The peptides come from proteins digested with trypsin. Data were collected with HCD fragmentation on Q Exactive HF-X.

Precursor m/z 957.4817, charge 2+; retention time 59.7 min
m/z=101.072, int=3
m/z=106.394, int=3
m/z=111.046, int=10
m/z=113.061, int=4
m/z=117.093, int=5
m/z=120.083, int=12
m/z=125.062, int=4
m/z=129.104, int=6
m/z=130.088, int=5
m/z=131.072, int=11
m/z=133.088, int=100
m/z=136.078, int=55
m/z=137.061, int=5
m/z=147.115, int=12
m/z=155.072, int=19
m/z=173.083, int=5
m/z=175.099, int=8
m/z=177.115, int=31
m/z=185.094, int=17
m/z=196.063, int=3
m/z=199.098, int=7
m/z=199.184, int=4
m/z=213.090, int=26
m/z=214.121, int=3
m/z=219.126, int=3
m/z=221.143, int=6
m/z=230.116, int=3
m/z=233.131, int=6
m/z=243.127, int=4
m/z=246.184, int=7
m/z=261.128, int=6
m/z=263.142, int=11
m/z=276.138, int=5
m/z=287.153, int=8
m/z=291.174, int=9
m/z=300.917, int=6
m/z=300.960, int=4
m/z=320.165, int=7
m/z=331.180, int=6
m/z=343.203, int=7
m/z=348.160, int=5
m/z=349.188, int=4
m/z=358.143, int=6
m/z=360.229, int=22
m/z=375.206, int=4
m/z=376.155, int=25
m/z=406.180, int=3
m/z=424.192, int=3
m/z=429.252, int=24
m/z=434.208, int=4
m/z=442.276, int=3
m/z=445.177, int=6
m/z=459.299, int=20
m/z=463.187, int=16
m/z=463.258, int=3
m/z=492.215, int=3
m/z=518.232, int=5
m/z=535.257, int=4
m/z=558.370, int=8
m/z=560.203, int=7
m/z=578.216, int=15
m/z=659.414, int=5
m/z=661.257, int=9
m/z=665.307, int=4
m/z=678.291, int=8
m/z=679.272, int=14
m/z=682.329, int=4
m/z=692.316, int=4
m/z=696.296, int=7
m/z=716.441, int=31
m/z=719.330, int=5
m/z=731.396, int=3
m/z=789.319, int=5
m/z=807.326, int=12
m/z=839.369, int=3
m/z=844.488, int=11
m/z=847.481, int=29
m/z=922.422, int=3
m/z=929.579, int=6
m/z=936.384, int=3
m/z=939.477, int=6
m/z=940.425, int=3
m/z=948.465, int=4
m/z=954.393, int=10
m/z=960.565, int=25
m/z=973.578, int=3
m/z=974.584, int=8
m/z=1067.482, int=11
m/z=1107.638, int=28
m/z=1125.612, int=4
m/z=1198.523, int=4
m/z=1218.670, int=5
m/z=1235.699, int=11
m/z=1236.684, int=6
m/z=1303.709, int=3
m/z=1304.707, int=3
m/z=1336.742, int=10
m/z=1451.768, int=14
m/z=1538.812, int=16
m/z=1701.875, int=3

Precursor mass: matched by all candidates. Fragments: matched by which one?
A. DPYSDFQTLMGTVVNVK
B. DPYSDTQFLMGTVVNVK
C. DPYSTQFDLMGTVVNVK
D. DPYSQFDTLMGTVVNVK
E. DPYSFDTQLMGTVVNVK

Selected: B, DPYSDTQFLMGTVVNVK.

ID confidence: near certain
Assigned peaks: 136.078 is imm. Y, 716.441 is y7, 847.481 is y8, 1107.638 is y10, 213.090 is b2, 376.155 is b3, 960.565 is y9, 360.229 is y3, 459.299 is y4, 185.094 is a2, 463.187 is b4, 1538.812 is y14, 578.216 is b5, 679.272 is b6, 1451.768 is y13, 147.115 is y1, 120.083 is imm. F, 807.326 is b7, 1067.482 is b9, 1235.699 is y11, 1336.742 is y12, 954.393 is b8, 661.257 is b6-H2O, 558.370 is y5, 246.184 is y2, 343.203 is y3-NH3, 560.203 is b5-H2O, 445.177 is b4-H2O, 233.131 is internal PY-CO, 358.143 is b3-H2O, 129.104 is y1-H2O, 261.128 is internal PY, 789.319 is b7-H2O, 659.414 is y6, 276.138 is internal QF, 1218.670 is y11-NH3, 130.088 is y1-NH3, 348.160 is a3, 1198.523 is b10, 936.384 is b8-H2O, 1701.875 is y15, 214.121 is internal VN, 101.072 is imm. Q, 442.276 is y4-NH3, 230.116 is internal TQ, 492.215 is internal DTQF